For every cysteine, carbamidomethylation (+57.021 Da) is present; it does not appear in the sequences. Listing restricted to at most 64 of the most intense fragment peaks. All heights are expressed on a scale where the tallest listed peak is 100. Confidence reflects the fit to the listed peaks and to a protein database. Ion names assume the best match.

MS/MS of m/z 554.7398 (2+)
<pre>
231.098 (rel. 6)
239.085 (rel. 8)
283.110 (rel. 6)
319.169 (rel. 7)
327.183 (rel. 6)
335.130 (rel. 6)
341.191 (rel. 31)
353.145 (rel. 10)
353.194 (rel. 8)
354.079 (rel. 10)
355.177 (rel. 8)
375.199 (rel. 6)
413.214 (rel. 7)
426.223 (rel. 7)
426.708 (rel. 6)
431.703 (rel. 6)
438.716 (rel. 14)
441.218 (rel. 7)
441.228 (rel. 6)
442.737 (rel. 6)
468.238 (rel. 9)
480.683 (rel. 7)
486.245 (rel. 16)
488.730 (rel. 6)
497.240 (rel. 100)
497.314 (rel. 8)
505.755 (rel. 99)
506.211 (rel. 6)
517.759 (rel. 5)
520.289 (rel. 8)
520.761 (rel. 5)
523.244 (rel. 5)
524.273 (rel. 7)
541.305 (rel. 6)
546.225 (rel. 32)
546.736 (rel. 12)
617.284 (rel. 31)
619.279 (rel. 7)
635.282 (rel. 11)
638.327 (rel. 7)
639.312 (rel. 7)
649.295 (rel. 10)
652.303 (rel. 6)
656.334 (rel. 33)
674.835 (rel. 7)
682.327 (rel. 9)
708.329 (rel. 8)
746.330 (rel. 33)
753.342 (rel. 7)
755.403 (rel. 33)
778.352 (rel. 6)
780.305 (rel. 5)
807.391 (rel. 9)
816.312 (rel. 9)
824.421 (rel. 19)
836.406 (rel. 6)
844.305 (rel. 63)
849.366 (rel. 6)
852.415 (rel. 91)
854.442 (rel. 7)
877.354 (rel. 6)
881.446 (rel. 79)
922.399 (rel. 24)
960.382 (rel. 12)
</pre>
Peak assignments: 341.191 = y3; 354.079 = b2; 355.177 = b3-H3PO4; 505.755 = parent-H3PO4(2+); 524.273 = y5-NH3; 541.305 = y5; 546.225 = parent-NH3(2+); 638.327 = y6-H2O; 639.312 = y6-NH3; 656.334 = y6; 755.403 = y7; 824.421 = y8-H3PO4; 922.399 = y8
Assignment: WS(ph)VDSIHGK - 99%
Modified residues: phosphorylation on S2
Theoretical neutral mass: 1107.4750 Da
Error: -9.0 ppm
Explained intensity: 30%
From protein: Beta-parvin (PARVB, Q9HBI1)
Organism: Homo sapiens

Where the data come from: The sample analysed here came from Homo sapiens. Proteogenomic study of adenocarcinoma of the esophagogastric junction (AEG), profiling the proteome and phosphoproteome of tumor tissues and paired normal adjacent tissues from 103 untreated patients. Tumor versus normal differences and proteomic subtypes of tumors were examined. Tissue ground in liquid nitrogen, Triton X-100 lysis, TCA precipitation, trypsin digestion; IMAC phosphopeptide enrichment for phosphoproteome; nanoElute nanoLC on 25 cm C18 column, timsTOF Pro in PASEF mode. enzyme=trypsin.